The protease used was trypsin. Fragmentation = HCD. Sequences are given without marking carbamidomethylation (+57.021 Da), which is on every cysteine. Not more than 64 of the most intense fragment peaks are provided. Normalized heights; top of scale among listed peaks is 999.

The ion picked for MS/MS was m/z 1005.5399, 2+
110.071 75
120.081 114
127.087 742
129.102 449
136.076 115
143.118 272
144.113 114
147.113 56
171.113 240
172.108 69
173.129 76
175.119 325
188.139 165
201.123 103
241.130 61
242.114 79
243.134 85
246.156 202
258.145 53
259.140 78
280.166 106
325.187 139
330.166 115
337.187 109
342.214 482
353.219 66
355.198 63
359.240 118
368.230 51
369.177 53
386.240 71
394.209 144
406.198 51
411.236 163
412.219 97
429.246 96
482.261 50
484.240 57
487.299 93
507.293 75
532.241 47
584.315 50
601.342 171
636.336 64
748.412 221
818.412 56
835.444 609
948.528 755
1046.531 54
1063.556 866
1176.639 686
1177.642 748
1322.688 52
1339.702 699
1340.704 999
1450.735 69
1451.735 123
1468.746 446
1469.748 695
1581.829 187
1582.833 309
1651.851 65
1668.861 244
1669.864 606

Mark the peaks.
175.119  y1 +R
246.156  y2 +A
359.240  y3 +I
487.299  y4 +Q
601.342  y5 +N
748.412  y6 +F
835.444  y7 +S
948.528  y8 +L
1063.556  y9 +D
1176.639  y10 +L
1339.702  y11 +Y
1468.746  y12 +E
1581.829  y13 +L
1668.861  y14 +S
342.214  b3 +[Carbamyl]-GLK
429.246  b4 +S
584.315  y5-NH3
818.412  y7-NH3
1046.531  y9-NH3
1450.735  y12-H2O
325.187  b3-NH3
411.236  b4-H2O
412.219  b4-NH3
173.129  internal-SL-CO
201.123  internal-SL
243.134  internal-LE
330.166  internal-SLE
406.198  internal-LEY
120.081  immonium F
136.076  immonium Y
1177.642  y10 M+1
1340.704  y11 M+1
1469.748  y12 M+1
1582.833  y13 M+1

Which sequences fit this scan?
[Carbamyl]-GLKSLEYLDLSFNQIAR [95%]

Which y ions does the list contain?
y1, y2, y3, y4, y5, y6, y7, y8, y9, y10, y11, y12, y13 and y14.